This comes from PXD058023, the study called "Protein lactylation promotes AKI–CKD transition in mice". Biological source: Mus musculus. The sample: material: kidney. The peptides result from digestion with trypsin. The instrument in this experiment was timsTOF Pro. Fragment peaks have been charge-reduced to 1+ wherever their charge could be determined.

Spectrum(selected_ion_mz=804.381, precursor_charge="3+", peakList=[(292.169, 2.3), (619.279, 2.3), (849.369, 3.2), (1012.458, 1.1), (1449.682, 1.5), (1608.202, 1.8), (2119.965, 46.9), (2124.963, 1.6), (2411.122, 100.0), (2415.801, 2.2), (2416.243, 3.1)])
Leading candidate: YKPESDELTAEK(cm)ITEFC(cam)HR, probability 35%
Measured neutral mass: 2410.121 Da
Identified fragments: 619.279 = y4, 2119.965 = y17, 292.169 = b2, 849.369 = b7, 1449.682 = b12, 2411.122 = p